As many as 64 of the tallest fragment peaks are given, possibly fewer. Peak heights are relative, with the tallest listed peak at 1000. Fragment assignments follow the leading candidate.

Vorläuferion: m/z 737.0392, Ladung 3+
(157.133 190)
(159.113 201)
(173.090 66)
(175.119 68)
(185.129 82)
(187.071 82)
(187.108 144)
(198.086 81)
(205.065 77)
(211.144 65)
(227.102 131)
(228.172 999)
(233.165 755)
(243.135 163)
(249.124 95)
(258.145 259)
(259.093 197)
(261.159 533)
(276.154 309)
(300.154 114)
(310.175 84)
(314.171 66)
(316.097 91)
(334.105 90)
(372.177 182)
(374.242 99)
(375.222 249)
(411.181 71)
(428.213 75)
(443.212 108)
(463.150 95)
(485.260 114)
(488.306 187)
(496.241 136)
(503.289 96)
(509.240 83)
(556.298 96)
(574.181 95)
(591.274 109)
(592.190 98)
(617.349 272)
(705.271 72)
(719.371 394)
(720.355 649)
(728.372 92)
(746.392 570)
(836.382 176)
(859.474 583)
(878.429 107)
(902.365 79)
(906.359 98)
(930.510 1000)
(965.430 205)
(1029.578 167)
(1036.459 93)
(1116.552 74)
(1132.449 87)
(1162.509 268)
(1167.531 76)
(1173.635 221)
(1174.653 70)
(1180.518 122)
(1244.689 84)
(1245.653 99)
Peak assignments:
  276.154 y2
  375.222 y3
  488.306 y4
  617.349 y5
  746.392 y6
  859.474 y7
  930.510 y8
  1029.578 y9
  1173.635 y11
  261.159 b2
  374.242 b3
  503.289 b4
  836.382 b7
  965.430 b8
  1036.459 b9
  1180.518 b11
  258.145 y2-H2O
  728.372 y6-H2O
  1162.509 b11-H2O
  233.165 a2
  157.133 internal AL-CO
  159.113 internal SV-CO
  185.129 internal AL
  187.071 internal EG
  187.108 internal SV
  205.065 internal GM[Oxidation]
  243.135 internal IE
  259.093 internal EE
  300.154 internal IEG
  314.171 internal ALE
  316.097 internal EGM[Oxidation]-H2O
  334.105 internal EGM[Oxidation]
  372.177 internal LEE
  443.212 internal ALEE
  463.150 internal EGM[Oxidation]E
  485.260 internal LEEL
Candidate sequences:
#1 FIIEGM[Oxidation]EEAGSVALEELVEK: high, 99%
Modified residues: oxidation on M6
Chemical formula: C97H157N21O35S
Precursor error: +3.9 ppm
Bond coverage: 14 of 19
Source protein: Beta-Ala-His dipeptidase (CNDP1, Q96KN2)
Position in protein: 193-212
Organism: Homo sapiens
Order taken from the database: F1-I2, G5-E7, G10-S11, E19-K20

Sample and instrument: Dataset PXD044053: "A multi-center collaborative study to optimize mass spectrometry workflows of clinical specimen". organism=Homo sapiens. The proteins underwent trypsin digestion. Precursor fragmentation: HCD.